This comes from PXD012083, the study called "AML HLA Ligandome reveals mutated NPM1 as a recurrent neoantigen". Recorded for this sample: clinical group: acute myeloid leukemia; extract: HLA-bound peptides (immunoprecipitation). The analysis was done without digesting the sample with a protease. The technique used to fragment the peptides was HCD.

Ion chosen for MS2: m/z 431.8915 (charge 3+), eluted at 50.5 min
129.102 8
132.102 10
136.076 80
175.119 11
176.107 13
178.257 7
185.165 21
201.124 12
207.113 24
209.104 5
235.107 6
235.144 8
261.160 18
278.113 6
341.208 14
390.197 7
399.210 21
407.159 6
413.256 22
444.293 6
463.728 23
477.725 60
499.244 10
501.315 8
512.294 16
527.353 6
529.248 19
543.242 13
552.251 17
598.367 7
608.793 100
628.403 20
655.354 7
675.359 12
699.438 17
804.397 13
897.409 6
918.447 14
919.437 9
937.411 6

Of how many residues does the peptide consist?
Residues: 10.

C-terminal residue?
The residue is arginine (R).

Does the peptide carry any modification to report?
No, nothing to report.

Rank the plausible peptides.
IVYNEYISHR
Certainty: very strong, 99%

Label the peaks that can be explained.
- Y immonium, 136.076
- y1, 175.119
- a2, 185.165
- y3, 399.210
- int(YNE), 407.159
- y4, 512.294
- y5, 675.359
- y6, 804.397
- y7, 918.447

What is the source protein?
DNA/RNA-binding protein KIN17 (KIN, O60870), residues 93 to 102.